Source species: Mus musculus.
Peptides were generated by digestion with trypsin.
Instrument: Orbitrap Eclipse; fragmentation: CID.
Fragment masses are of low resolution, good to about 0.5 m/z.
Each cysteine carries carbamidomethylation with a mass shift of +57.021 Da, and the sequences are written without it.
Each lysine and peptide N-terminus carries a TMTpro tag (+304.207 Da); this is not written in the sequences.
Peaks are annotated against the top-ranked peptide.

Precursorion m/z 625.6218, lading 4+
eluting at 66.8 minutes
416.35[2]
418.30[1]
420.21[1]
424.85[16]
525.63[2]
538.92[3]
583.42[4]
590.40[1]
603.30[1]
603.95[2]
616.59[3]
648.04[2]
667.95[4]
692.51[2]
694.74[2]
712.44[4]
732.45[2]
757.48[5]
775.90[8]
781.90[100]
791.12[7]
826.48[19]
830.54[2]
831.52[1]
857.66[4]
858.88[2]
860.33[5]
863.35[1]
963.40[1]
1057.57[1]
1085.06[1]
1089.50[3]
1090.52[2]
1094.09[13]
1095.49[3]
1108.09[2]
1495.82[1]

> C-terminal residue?
The residue is arginine (R).

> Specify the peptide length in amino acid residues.
Residues: 13.

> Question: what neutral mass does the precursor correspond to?
The m/z less the proton mass (1.00728), all multiplied by 4, is 2498.458 Da.

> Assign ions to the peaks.
424.85: y4++ | 538.92: y6++ | 667.95: y8++ | 694.74: y12+++ | 418.30: b1+ | 583.42: b5++ | 648.04: b6++ | 712.44: b7++ | 826.48: b9++ | 775.90: b12+++ | 830.54: y4-H2O+ | 831.52: y4-H2O+ M+1

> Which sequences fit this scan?
IAEKDEEIDQLKR
Estimated confidence: 0.99
Other candidates: none close

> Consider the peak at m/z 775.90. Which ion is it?
m/z 775.90 is b12+++: the first 12 residues (IAEKDEEIDQLK), charge 3+.

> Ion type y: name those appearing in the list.
y4, y6, y8 and y12.